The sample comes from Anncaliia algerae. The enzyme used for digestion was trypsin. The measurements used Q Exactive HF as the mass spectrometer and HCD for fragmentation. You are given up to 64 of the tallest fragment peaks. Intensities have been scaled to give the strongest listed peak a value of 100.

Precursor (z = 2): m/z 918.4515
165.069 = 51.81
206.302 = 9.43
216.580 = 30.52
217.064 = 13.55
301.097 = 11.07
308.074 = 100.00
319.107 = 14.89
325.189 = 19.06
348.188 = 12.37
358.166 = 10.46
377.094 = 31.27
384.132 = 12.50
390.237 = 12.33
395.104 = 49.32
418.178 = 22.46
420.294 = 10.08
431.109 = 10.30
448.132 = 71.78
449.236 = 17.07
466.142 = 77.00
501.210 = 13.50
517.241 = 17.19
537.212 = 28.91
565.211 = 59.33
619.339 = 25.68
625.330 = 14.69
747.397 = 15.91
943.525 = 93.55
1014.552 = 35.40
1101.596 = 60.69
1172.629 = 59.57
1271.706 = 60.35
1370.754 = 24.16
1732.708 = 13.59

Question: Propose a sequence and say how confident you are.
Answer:
1. M(+15.99)C(+57.02)SAVVASAPVQTQAATK	confident

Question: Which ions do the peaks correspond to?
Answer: 390.237 = y4+; 619.339 = y6+; 747.397 = y7+; 943.525 = y9+; 1014.552 = y10+; 1101.596 = y11+; 1172.629 = y12+; 1271.706 = y13+; 1370.754 = y14+; 308.074 = b2+; 395.104 = b3+; 466.142 = b4+; 565.211 = b5+; 377.094 = b3-H2O+; 448.132 = b4-H2O+; 501.210 = b5-CH4SO+; 537.212 = a5+; 301.097 = internal-C(+57.02)SA-H2O; 319.107 = internal-C(+57.02)SA; 325.189 = internal-PVQ; 418.178 = internal-C(+57.02)SAV; 625.330 = internal-PVQTQA

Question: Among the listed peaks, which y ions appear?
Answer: y4, y6, y7, y9, y10, y11, y12, y13 and y14.

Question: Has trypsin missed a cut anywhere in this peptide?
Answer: Missed sites: 0.